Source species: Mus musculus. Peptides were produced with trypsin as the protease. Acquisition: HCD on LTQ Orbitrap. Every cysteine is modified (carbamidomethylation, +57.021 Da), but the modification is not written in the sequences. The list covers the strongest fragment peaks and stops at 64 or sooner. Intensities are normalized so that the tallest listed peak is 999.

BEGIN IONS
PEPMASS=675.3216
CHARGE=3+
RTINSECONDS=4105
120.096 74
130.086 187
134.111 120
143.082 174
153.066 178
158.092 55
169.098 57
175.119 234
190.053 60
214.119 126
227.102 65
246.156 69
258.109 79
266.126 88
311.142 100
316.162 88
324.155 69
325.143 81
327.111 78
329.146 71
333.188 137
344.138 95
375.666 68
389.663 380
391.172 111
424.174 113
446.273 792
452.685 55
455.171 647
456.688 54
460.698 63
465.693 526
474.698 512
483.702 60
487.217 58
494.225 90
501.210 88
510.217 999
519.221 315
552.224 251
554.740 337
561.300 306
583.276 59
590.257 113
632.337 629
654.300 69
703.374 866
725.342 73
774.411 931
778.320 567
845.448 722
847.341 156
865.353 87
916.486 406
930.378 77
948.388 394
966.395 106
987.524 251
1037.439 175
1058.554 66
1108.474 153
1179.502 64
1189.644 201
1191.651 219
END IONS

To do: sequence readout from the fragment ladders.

The precursor m/z of 675.3216 at charge 3+ translates to a neutral mass of 2022.943 Da.

y ladder as read from the C-terminus, with water plus a proton (19.018) as the base:
y1 175.119: +156.101 = R
y2 246.156: +71.037 = A
y3 333.188: +87.032 = S
y4 446.273: +113.085 = L/I
y5 561.300: +115.027 = D
y6 632.337: +71.037 = A
y7 703.374: +71.037 = A
y8 774.411: +71.037 = A
y9 845.448: +71.037 = A
y10 916.486: +71.038 = A
y11 987.524: +71.038 = A
y12 1058.554: +71.030 = A
Remainder from the last y ion to MH+: 965.40 = a gap (residues unknown)

From the N-terminus, the b series, with one proton (1.007) as its origin:
b1 190.053: +189.046 = M(+15.99) with the terminal +42.01
b2 327.111: +137.058 = H
b3 455.171: +128.060 = Q
b4 552.224: +97.053 = P
b6 778.320: +226.096 = tentatively E + P, order unknown
b7 865.353: +87.033 = S
b8 966.395: +101.042 = T
b9 1037.439: +71.044 = A
b10 1108.474: +71.035 = A
b11 1179.502: +71.028 = A

These steps get as far as (ac)-M(ox)HQP<226.096>STAAAAAAADLSAR, leaving the gaps open. I and L are not distinguished.

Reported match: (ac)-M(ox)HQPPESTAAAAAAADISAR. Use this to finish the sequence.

PE accounts for the 226.096 gap (calc. 226.095).
Peptide mass: 2022.943 Da (calculated).

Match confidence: almost certain
Fragment matches: 510.217 is b9-H2O(2+), 774.411 is y8, 703.374 is y7, 446.273 is y4, 845.448 is y9, 455.171 is b3, 632.337 is y6, 778.320 is b6, 474.698 is b8-H2O(2+), 916.486 is y10, 948.388 is b8-H2O, 389.663 is b6(2+), 554.740 is b10(2+), 519.221 is b9(2+), 561.300 is y5, 552.224 is b4, 987.524 is y11, 175.119 is y1, 1037.439 is b9, 143.082 is internal-AA, 847.341 is b7-H2O, 1108.474 is b10, 333.188 is y3, 214.119 is internal-AAA, 590.257 is b11(2+), 424.174 is b7-H2O(2+), 391.172 is b3-CH4SO, 966.395 is b8, 316.162 is y3-NH3, 266.126 is internal-HQ, 865.353 is b7, 325.143 is b5(2+), 258.109 is internal-AAD, 327.111 is b2, 329.146 is internal-AAAD, 324.155 is internal-PPE, 246.156 is y2, 1058.554 is y12, 227.102 is internal-PE, 1179.502 is b11, 190.053 is b1, 483.702 is b8(2+), 583.276 is internal-PPESTA, 158.092 is y1-NH3